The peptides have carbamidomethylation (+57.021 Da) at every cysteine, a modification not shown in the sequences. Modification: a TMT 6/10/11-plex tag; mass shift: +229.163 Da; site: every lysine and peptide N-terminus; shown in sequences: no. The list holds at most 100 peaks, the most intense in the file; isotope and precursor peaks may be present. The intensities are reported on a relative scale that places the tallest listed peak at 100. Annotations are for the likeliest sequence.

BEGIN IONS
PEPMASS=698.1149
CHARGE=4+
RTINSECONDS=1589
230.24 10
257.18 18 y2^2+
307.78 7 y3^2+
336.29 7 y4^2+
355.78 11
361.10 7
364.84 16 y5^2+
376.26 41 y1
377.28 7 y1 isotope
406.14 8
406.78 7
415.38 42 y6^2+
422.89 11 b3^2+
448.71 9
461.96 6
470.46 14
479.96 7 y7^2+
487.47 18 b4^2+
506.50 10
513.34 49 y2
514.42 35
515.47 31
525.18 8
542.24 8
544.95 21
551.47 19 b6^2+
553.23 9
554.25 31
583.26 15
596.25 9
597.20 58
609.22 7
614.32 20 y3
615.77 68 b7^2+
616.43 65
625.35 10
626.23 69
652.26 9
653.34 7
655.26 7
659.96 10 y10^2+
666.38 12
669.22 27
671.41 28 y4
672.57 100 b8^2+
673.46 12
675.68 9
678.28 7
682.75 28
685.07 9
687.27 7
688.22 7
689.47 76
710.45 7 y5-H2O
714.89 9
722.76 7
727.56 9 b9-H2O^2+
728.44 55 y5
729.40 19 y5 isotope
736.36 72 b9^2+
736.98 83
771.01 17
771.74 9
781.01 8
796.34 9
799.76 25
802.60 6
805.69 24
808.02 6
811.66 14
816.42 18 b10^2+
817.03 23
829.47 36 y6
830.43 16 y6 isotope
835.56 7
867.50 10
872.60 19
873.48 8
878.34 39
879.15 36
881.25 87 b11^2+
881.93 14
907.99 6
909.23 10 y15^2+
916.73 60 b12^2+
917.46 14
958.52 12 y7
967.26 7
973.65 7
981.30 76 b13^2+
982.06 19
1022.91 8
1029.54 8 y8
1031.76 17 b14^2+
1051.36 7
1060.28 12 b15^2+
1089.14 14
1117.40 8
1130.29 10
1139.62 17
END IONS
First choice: KQEEGAEIQCEAETGGTHK
Estimated confidence: firm, 99%
Elemental formula: C108[13C]12H196N29[15N]3O41S
Theoretical neutral mass: 2788.4270 Da
Explained intensity: 46%
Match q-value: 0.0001
Taxon: Homo sapiens
Neutral mass: 2788.430 Da

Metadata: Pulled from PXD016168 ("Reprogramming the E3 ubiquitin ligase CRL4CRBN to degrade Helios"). Sample origin: Homo sapiens. Experimental condition: run type: fraction series; strain: Jurkat; material: cells; health: T-cell acute lymphoblastic leukemia cell line; time: 4 hours; tmt channels: vehicle (DMSO) x3, ALV1 1 µM, ALV2 1 µM; fraction: 6. Digestion of the proteins employed trypsin. Spectra from Orbitrap Fusion Lumos, fragmentation method CID. Fragment m/z values are accurate only to about 0.5.